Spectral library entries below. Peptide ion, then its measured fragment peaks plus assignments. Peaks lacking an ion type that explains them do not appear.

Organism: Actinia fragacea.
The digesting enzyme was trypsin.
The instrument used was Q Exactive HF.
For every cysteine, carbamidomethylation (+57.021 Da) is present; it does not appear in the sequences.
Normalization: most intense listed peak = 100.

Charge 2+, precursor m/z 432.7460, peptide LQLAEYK
'102.055' '8' [immonium E]; '129.102' '27' [y1-18]; '130.086' '12' [y1-17]; '136.075' '19' [immonium Y]; '147.112' '32' [y1]; '157.133' '5' [int. LA-28]
'185.128' '20' [int. LA]; '201.086' '14' [int. AE]; '214.154' '7' [a2]; '225.123' '27' [b2-17]; '242.149' '52' [b2]; '265.117' '3' [int. EY-28]
'292.165' '8' [y2-18]; '293.112' '2' [int. EY]; '296.159' '7' [int. LAE-18]; '310.175' '85' [y2]; '314.170' '31' [int. LAE]; '355.232' '3' [b3]
'364.149' '4' [int. AEY]; '367.196' '13' [y6-18^2]; '409.243' '4' [b4-17]; '421.207' '21' [y3-18]; '439.217' '16' [y3]; '442.227' '4' [int. QLAE]
'477.231' '5' [int. LAEY]; '492.242' '3' [y4-18]; '510.254' '39' [y4]; '623.337' '100' [y5]; '733.387' '8' [y6-18]; '734.368' '48' [y6-17]
'751.394' '23' [y6]
Confidence in the match: 0.99

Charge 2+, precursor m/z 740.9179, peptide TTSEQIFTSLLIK
'101.071' '45' [immonium Q]; '102.055' '15' [immonium E]; '120.081' '57' [immonium F]; '129.102' '42' [y1-18]; '130.086' '45' [y1-17]; '147.112' '33' [y1]
'175.107' '46' [a2]; '185.092' '34' [b2-18]; '203.102' '55' [b2]; '260.196' '18' [y2]; '272.123' '29' [b3-18]; '345.139' '37' [int. SEQ]
'373.279' '15' [y3]; '547.231' '13' [b5]; '573.394' '13' [y5]; '674.439' '33' [y6]; '821.510' '100' [y7]; '934.594' '53' [y8]
'1045.625' '16' [y9-17]; '1062.648' '29' [y9]; '1191.685' '20' [y10]; '1278.726' '40' [y11]
Confidence in the match: 0.99

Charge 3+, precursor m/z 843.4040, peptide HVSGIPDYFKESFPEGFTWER
'102.055' '7' [immonium E]; '110.071' '49' [immonium H]; '120.081' '49' [immonium F]; '136.075' '24' [immonium Y]; '143.118' '6' [int. GI-28]; '171.112' '10' [int. GI]
'175.118' '18' [y1]; '209.139' '68' [a2]; '213.086' '9' [int. PD]; '237.134' '65' [b2]; '276.170' '8' [int. FK]; '376.149' '8' [int. PDY]
'466.276' '14' [a5]; '494.270' '38' [b5]; '511.237' '9' [y8^2]; '706.348' '12' [b7]; '795.375' '16' [y6]; '869.411' '16' [b8]
'924.414' '8' [y7]; '1016.477' '21' [b9]; '1017.963' '26' [y16^2]; '1021.471' '100' [y8]; '1146.532' '24' [y19^2]; '1168.536' '19' [y9]
'1255.571' '30' [y10]; '1366.603' '8' [y11-18]; '1384.615' '32' [y11]; '1512.700' '8' [y12]; '1513.708' '11' [y12 iso1]
Confidence in the match: 0.99

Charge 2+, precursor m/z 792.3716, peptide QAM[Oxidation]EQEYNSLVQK
'101.071' '27' [a1]; '129.102' '41' [y1-18]; '130.086' '17' [y1-17]; '136.075' '18' [immonium Y]; '147.112' '32' [y1]; '172.107' '16' [a2]
'182.092' '18' [b2-18]; '200.102' '21' [b2]; '257.160' '30' [y2-18]; '258.144' '60' [y2-17]; '275.170' '79' [y2]; '277.084' '31' [int. M[Oxidation]E]
'330.111' '100' [b3-17]; '374.238' '52' [y3]; '476.178' '16' [b4]; '574.353' '27' [y5]; '587.207' '21' [b5-17]; '688.395' '31' [y6]
'783.362' '51' [precursor-18^2]; '851.456' '51' [y7]; '980.497' '39' [y8]; '1091.535' '19' [y9-17]; '1108.551' '28' [y9]; '1237.593' '38' [y10]
Confidence in the match: 0.99

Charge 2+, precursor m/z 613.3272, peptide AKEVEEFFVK
'102.055' '8' [immonium E]; '120.081' '28' [immonium F]; '129.102' '100' [y1-18]; '130.086' '15' [y1-17]; '147.112' '35' [y1]; '183.112' '7' [b2-17]
'200.139' '16' [b2]; '246.180' '22' [y2]; '329.180' '8' [b3]; '393.247' '9' [y3]; '540.315' '7' [y4]; '577.807' '7' [y9^2]
'669.360' '5' [y5]; '798.402' '11' [y6]; '897.465' '19' [y7]; '963.438' '12' [b8-17]; '980.474' '4' [b8]; '1008.503' '6' [y8-18]
'1026.511' '29' [y8]
Confidence in the match: 0.99